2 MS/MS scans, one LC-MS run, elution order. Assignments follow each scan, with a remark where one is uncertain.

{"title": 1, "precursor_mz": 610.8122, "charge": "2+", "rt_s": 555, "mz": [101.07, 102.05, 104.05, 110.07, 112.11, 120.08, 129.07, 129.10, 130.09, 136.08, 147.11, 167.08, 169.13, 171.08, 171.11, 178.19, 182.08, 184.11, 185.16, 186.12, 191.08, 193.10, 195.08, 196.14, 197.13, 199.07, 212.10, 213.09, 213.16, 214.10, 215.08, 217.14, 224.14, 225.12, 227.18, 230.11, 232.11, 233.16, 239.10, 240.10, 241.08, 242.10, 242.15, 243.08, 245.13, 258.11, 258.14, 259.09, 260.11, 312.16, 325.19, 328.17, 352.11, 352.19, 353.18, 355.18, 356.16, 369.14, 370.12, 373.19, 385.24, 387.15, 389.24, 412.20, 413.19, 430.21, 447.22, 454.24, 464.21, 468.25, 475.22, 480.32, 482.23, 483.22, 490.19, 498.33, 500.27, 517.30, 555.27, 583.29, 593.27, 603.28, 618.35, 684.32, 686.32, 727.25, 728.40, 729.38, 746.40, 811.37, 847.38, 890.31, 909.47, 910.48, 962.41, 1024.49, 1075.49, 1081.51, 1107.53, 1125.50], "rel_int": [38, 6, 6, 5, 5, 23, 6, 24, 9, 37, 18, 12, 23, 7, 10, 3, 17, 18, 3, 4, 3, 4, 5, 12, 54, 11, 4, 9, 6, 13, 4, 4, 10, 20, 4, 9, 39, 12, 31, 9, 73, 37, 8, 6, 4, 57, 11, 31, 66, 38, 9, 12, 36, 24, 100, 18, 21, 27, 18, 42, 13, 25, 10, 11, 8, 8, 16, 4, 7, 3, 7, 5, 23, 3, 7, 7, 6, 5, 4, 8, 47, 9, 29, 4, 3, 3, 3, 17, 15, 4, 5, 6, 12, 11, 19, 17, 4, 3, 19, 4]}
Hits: not identified
Measured neutral mass: 1219.610 Da

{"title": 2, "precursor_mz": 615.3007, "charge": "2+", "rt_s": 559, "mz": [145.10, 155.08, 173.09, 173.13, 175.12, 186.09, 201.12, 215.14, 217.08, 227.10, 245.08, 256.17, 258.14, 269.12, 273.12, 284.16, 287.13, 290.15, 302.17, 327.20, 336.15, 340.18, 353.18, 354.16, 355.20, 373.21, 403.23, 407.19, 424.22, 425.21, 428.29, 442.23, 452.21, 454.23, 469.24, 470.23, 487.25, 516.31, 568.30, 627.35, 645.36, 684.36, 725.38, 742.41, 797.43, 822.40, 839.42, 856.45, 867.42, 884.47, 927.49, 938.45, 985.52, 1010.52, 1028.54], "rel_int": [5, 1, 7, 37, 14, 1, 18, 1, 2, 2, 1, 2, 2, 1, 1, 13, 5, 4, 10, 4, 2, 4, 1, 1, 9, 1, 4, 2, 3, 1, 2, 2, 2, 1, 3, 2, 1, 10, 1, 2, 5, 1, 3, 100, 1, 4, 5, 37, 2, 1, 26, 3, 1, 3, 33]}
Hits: {"DETSLTTFSTK": "unlikely"}
Measured neutral mass: 1228.587 Da
Assigned peaks: a2 (217.08), b2 (245.08), y6 (684.36), y7 (797.43), y8 (884.47), y9 (985.52)

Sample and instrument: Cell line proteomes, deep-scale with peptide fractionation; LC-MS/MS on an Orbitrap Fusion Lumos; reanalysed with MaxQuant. Digestion protease: trypsin. The spectra were recorded on Orbitrap Fusion Lumos.